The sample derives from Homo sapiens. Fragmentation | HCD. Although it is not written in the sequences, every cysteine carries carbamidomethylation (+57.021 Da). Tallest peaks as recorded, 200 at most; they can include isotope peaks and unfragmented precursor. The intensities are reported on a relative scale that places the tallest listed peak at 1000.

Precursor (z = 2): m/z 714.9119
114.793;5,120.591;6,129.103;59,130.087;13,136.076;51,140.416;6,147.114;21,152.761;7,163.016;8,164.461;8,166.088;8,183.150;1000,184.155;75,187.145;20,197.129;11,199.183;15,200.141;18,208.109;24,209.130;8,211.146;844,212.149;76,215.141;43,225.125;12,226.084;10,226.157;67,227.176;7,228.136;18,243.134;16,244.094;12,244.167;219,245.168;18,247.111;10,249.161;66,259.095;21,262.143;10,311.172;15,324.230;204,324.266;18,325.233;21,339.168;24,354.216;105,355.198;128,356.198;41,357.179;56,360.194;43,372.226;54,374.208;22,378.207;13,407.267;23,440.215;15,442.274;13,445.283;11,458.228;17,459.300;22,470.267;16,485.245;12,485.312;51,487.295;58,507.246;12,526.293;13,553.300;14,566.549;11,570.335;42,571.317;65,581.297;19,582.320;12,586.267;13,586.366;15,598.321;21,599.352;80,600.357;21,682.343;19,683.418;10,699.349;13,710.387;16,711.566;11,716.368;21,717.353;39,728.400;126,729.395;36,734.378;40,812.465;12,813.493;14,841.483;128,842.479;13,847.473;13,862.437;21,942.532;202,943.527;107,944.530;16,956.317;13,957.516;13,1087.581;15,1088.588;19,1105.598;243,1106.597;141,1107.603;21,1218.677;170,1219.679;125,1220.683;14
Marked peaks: y1-H2O 129.103, y1-NH3 130.087, imm Y 136.076, y1 147.114, a2 183.150, a2+i 184.155, internal TL-CO 187.145, internal TL-H2O 197.129, internal II-CO 199.183, internal NI-CO 200.141, b2 211.146, b2+i 212.149, internal TL 215.141, internal LE-H2O 225.125, internal EN-H2O 226.084, y2-H2O 226.157, internal II 227.176, internal NI 228.136, internal LE 243.134, internal EN 244.094, y2 244.167, b3 324.230, b3+i 325.233, internal LEN-H2O 339.168, y3-H2O 354.216, y3-NH3 355.198, internal NIQ 356.198, internal LEN 357.179, internal IYT-H2O 360.194, y3 372.226, internal IYT 378.207, internal TLEN 458.228, a4 459.300, internal LENI 470.267, y4 485.312, b4 487.295, internal YTLE 507.246, y9(2+) 553.300, b5-H2O 570.335, y5 599.352, y5+i 600.357, b6-H2O 683.418, y6-H2O 710.387, y6 728.400, b7-H2O 812.465, y7 841.483, y7+i 842.479, y8 942.532, y8+i 943.527, y8+2i 944.530, y9-H2O 1087.581, y9-H2O+i 1088.588, y9 1105.598, y9+i 1106.597, y9+2i 1107.603, y10 1218.677, y10+i 1219.679, y10+2i 1220.683
Shortlist:
#1 PIIYTLENIQPK [0.99]
Modifications: none | Calculated monoisotopic mass: 1427.8024 Da | Mass error: +4.8 ppm | Intensity explained: 87% | Bonds covered: 10 of 11